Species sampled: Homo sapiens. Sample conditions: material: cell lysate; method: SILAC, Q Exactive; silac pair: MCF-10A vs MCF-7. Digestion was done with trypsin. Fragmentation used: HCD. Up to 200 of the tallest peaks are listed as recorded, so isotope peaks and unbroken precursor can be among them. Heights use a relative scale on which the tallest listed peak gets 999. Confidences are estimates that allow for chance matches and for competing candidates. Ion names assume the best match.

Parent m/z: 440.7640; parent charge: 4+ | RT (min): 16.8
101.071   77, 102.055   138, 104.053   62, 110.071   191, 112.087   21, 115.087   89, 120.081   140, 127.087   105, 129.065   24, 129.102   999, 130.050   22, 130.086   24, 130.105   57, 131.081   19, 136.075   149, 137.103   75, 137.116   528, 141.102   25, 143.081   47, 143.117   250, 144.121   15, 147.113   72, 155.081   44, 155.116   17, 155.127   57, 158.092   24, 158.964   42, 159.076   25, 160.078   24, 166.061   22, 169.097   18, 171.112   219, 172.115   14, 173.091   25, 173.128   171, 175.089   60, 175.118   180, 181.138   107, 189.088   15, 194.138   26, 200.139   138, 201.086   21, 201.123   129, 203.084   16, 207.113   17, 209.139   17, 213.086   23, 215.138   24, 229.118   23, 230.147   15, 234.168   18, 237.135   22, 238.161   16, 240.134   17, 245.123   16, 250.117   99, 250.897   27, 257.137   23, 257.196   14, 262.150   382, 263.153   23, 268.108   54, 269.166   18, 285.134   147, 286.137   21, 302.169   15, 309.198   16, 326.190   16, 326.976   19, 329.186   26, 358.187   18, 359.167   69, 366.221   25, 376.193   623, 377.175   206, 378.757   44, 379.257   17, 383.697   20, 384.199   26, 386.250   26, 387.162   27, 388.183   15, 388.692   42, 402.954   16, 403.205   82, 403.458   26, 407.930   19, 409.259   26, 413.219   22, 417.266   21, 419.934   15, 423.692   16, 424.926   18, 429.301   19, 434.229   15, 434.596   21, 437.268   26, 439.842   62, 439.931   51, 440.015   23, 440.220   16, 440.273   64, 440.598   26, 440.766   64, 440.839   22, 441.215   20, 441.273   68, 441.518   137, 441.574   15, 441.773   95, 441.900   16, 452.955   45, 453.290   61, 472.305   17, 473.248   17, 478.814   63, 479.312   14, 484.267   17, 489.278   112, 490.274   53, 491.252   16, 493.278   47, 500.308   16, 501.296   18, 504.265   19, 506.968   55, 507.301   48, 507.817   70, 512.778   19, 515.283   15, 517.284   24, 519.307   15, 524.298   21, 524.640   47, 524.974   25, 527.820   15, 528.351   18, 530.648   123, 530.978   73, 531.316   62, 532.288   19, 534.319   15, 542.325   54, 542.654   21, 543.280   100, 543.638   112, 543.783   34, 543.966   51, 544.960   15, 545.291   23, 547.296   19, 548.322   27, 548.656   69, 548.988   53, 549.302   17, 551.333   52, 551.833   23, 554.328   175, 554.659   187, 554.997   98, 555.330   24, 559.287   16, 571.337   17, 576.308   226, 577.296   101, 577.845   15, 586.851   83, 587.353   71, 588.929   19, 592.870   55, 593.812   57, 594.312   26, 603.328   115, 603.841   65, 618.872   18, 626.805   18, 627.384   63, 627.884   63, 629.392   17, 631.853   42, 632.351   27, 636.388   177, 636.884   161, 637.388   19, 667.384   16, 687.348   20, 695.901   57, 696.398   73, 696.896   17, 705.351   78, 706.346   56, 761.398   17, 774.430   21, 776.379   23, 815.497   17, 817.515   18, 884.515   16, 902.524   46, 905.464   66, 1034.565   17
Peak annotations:
175.118: y1
262.150: y2
376.193: y3
489.278: y4
576.308: y5
705.351: y6
905.464: y8
517.284: y9++
631.853: y11++
695.901: y12++
506.968: y13+++
530.648: y14+++
554.328: y15+++
171.112: b2
528.351: b10++
592.870: b11++
636.388: b12++
158.092: y1-NH3
245.123: y2-NH3
358.187: y3-H2O
359.167: y3-NH3
559.287: y5-NH3
627.384: b12-H2O++
143.117: a2
440.766: parent++++
587.353: parent+++
102.055: imm E
112.087: imm R-NH3
144.121: a2 isotope
172.115: b2 isotope
263.153: y2 isotope
507.301: y13+++ isotope
530.978: y14+++ isotope
531.316: y14+++ 2nd isotope
554.659: y15+++ isotope
554.997: y15+++ 2nd isotope
555.330: y15+++ 3rd isotope
627.884: b12-H2O++ isotope
632.351: y11++ isotope
636.884: b12++ isotope
637.388: b12++ 2nd isotope
696.398: y12++ isotope
696.896: y12++ 2nd isotope
First choice: VAAKKTKKSLESINSR, probability 0.99
Mods: none; Share of listed intensity explained: 35%; Species: Homo sapiens; Neutral mass: 1759.027 Da